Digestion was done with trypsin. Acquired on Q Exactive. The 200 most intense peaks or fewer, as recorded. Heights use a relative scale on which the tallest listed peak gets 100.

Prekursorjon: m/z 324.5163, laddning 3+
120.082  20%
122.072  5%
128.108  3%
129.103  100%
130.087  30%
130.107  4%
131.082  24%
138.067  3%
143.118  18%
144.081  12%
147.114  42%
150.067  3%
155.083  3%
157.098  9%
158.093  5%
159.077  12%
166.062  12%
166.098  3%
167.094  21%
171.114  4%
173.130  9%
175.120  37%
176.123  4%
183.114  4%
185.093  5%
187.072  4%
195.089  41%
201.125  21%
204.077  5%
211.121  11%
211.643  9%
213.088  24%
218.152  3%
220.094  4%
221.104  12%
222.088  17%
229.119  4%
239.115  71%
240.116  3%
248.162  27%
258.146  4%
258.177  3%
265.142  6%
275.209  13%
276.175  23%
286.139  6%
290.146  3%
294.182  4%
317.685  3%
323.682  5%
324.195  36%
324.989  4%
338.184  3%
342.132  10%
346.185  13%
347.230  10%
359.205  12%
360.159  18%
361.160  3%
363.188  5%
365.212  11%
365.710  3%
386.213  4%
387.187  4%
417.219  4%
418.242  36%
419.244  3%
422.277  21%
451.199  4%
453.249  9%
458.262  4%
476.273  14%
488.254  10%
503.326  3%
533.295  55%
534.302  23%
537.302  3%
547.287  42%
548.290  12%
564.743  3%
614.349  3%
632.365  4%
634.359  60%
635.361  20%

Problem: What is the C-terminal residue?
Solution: Lysine, symbol K.

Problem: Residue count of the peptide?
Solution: Residue count: 8.

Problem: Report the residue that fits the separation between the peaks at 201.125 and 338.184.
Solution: The gap equals 137.059 and corresponds to histidine (H), which has a residue mass of 137.059.

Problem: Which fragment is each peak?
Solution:
y1 +K: 147.114
y2 +K: 275.209
y3 +F: 422.277
y3²⁺: 211.643
y4 +D: 537.302
y5 +P: 634.359
y5²⁺: 317.685
y6²⁺ +H: 386.213
b2 +VT: 201.125
b3 +H: 338.184
y1-H2O: 129.103
y1-NH3: 130.087
b2-H2O: 183.114
a2: 173.130
int PDF: 360.159
int THPD: 451.199
int PDFK: 488.254
imm F: 120.082
y1-H2O M+1: 130.107
int PDF M+1: 361.160
y5 M+1: 635.361

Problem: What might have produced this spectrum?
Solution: VTHPDFKK
Conf.: near certain

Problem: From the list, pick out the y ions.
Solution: y1, y2, y3, y4, y5 and y6.

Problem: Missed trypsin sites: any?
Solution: 1; cleavage was missed after K7.

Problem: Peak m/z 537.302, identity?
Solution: Peak m/z 537.302 -> y4: the last 4 residues (DFKK), charge 1+.